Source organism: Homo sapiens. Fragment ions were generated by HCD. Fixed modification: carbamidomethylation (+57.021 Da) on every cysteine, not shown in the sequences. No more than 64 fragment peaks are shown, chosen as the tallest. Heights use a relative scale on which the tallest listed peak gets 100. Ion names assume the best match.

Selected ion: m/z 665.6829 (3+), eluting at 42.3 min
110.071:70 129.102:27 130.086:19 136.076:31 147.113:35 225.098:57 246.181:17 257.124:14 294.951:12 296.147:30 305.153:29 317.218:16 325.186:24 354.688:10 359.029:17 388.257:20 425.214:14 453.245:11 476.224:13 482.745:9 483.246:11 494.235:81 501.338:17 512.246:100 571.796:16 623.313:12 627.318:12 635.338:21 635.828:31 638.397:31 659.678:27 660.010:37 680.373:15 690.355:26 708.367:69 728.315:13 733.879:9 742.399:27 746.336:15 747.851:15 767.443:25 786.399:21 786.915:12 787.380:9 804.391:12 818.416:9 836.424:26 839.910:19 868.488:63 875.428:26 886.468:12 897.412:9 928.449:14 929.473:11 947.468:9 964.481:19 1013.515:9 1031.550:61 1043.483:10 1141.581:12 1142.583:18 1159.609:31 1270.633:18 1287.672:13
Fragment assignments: 147.113 = y1+ +K, 246.181 = y2+ +V, 317.218 = y3+ +A, 388.257 = y4+ +A, 501.338 = y5+ +L, 638.397 = y6+ +H, 767.443 = y7+ +E, 868.488 = y8+ +T, 1031.550 = y9+ +Y, 1159.609 = y10+ +Q, 1287.672 = y11+ +Q, 742.399 = y13++ +PV, 225.098 = b2+ +HS, 425.214 = b4+ +SL, 512.246 = b5+ +S, 305.153 = b6++ +P, 708.367 = b7+ +V, 354.688 = b7++, 836.424 = b8+ +Q, 964.481 = b9+ +Q, 482.745 = b9++, 747.851 = b13++, 804.391 = b14++ +L, 839.910 = b15++ +A, 875.428 = b16++ +A, 129.102 = y1-H2O+, 130.086 = y1-NH3+, 1142.583 = y10-NH3+, 571.796 = y10-NH3++, 1270.633 = y11-NH3+, 635.338 = y11-H2O++, 635.828 = y11-NH3++, 733.879 = y13-NH3++, 494.235 = b5-H2O+, 296.147 = b6-H2O++, 690.355 = b7-H2O+, 818.416 = b8-H2O+, 680.373 = a7+, 659.678 = p-H2O+++, 660.010 = p-NH3+++, 257.124 = internal-QQ, 325.186 = internal-PVQ, 453.245 = internal-PVQQ, 110.071 = Imm-H, 136.076 = Imm-Y, 483.246 = b9++ M+1
Proposed peptides:
* HSSLSPVQQYTEHLAAVK: 99%
Order not shown by the fragments: H1-S2, S3-L4